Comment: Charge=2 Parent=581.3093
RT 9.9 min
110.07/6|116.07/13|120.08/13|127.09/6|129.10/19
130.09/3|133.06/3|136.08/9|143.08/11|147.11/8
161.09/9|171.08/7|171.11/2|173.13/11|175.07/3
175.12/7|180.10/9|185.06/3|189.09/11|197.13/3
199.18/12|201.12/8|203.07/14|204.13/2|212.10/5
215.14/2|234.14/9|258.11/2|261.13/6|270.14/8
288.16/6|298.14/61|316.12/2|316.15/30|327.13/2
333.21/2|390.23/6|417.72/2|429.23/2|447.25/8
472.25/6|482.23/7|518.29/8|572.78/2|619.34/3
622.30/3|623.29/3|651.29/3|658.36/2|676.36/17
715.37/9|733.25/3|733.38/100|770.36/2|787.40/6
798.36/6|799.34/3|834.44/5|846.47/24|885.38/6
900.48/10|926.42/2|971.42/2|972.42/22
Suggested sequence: DSLIGGTAGGVSK
P(correct): 0.99
Competing matches: none in contention
Chemical formula: C48H84N14O19
Matched intensity: 60%
Backbone bonds with an ion: 11 of 12
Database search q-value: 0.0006
Source protein: Mitochondrial substrate carrier family protein ancA (ancA, O97470)
Organism: Dictyostelium discoideum
Neutral mass: 1160.604 Da
Fragment annotation: y(1)-H2O+ 129.10 | y(1)-NH3+ 130.09 | y(1)+ 147.11 | IG internal 171.11 | SL-CO internal 173.13 | a(2)+ 175.07 | b(2)-H2O+ 185.06 | SL internal 201.12 | b(2)+ 203.07 | y(2)+ 234.14 | a(3)+ 288.16 | b(3)-H2O+ 298.14 | b(3)+ 316.15 | y(3)+ 333.21 | y(4)+ 390.23 | b(4)+ 429.23 | y(5)+ 447.25 | y(6)+ 518.29 | parent-NH3++ 572.78 | y(7)+ 619.34 | y(8)-H2O+ 658.36 | y(8)+ 676.36 | b(8)+ 715.37 | y(9)+ 733.38 | y(10)+ 846.47

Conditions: The study's record names Dictyostelium discoideum and Salmonella enterica subsp. enterica serovar Typhimurium str. 14028S. Experimental condition: fraction: gel slice 2. Protein digestion was performed with trypsin. The fragmentation method was HCD, and the measurements were made on Q Exactive.